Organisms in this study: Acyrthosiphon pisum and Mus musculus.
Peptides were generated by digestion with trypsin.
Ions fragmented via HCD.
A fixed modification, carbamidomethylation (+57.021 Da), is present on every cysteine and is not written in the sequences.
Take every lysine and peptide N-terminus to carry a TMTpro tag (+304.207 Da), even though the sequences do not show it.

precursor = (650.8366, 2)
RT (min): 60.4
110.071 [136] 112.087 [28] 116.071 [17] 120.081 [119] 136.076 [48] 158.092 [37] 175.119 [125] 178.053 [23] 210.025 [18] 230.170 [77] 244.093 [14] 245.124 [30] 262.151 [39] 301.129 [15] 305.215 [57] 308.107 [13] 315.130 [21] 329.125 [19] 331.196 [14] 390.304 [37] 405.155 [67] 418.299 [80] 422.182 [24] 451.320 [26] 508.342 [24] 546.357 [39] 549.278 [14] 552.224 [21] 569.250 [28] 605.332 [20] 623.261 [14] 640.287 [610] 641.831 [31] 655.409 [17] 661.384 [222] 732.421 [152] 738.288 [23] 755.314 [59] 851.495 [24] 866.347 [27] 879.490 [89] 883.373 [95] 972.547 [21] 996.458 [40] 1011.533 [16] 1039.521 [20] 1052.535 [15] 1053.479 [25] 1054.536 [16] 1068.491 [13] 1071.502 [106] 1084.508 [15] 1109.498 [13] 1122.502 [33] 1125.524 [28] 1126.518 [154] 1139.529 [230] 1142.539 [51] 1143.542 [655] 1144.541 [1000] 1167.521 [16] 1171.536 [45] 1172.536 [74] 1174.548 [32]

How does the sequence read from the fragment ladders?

Charge 2+ and m/z 650.8366 put the neutral mass of the precursor at 1299.659 Da.

The y-ion series, read from the C-terminus, with a start of 19.018 (water plus a proton):
y1 175.119: +156.101 = R
y2 262.151: +87.032 = S
y3 422.182: +160.031 = C(+57.02)
y4 569.250: +147.068 = F
y5 640.287: +71.037 = A
y6 755.314: +115.027 = D
y7 883.373: +128.059 = Q
What is left from the last y ion to MH+: 417.29 = L/I with the terminal +304.21

b series, read from the N-terminus, starting from a proton (1.007):
b1 418.299: +417.292 = L/I with the terminal +304.21
b2 546.357: +128.058 = Q
b3 661.384: +115.027 = D
b4 732.421: +71.037 = A
b5 879.490: +147.069 = F
b6 1039.521: +160.031 = C(+57.02)
Final b -> MH+ less water: 243.13 = maybe R + S; order not shown

The peptide assignment is LQDAFCSR, for which the calculated mass is 1299.657 Da. Telling L from I takes more than these masses.

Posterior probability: 0.99
Labelled peaks: 175.119 [y1], 262.151 [y2], 422.182 [y3], 569.250 [y4], 640.287 [y5], 755.314 [y6], 883.373 [y7], 418.299 [b1], 546.357 [b2], 661.384 [b3], 732.421 [b4], 879.490 [b5], 1039.521 [b6], 158.092 [y1-NH3], 245.124 [y2-NH3], 405.155 [y3-NH3], 552.224 [y4-NH3], 623.261 [y5-NH3], 738.288 [y6-NH3], 866.347 [y7-NH3], 390.304 [a1], 851.495 [a5], 1011.533 [a6], 641.831 [precursor-H2O++], 315.130 [internal QDA], 112.087 [imm R-NH3], 120.081 [imm F], 305.215 [whole tag]